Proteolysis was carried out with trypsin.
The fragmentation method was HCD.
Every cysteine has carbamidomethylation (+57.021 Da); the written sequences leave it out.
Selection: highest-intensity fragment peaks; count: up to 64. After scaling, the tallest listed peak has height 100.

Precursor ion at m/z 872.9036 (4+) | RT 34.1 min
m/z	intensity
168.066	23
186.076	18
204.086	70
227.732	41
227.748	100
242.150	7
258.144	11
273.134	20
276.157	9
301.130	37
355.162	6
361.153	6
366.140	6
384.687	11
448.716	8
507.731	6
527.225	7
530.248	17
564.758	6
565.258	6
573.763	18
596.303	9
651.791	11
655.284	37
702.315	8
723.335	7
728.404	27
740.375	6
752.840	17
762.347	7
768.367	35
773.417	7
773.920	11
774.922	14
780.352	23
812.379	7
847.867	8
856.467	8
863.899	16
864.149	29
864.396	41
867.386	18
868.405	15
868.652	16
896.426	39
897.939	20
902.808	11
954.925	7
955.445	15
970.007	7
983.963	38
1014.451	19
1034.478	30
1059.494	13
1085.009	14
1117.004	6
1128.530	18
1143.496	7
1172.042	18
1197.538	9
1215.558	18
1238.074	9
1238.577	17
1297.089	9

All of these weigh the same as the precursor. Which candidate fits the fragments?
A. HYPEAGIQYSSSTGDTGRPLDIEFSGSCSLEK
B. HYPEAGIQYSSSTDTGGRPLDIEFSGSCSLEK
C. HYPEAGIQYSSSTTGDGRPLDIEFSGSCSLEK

Candidate C, HYPEAGIQYSSSTTGDGRPLDIEFSGSCSLEK.

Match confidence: 99%
Interpreted peaks:
| m/z | ion |
|---|---|
| 242.150 | int(IQ) |
| 258.144 | y2-H2O |
| 273.134 | a2 |
| 276.157 | y2 |
| 301.130 | b2 |
| 355.162 | int(PEAG) |
| 361.153 | int(CSL) |
| 384.687 | b7++ |
| 448.716 | b8++ |
| 507.731 | y9++ |
| 527.225 | b4 |
| 530.248 | b9++ |
| 564.758 | b10-H2O++ |
| 565.258 | b10-H2O++ 13C |
| 573.763 | b10++ |
| 596.303 | int(PEAGIQ) |
| 651.791 | b12-H2O++ |
| 655.284 | b6 |
| 702.315 | b13-H2O++ |
| 723.335 | y6 |
| 740.375 | a7 |
| 752.840 | b14-H2O++ |
| 762.347 | y7-H2O |
| 768.367 | b7 |
| 780.352 | y7 |
| 847.867 | b16++ |
| 867.386 | y8 |
| 868.405 | p-H2O++++ |
| 868.652 | p-NH3++++ |
| 896.426 | b8 |
| 897.939 | y16++ |
| 955.445 | y17++ |
| 983.963 | y18++ |
| 1014.451 | y9 |
| 1034.478 | y19++ |
| 1059.494 | b9 |
| 1085.009 | y20++ |
| 1117.004 | b21++ |
| 1128.530 | y21++ |
| 1143.496 | y10 |
| 1172.042 | y22++ |
| 1215.558 | y23++ |
| 1238.074 | b23++ |
| 1238.577 | y11-H2O |
| 1297.089 | y24++ |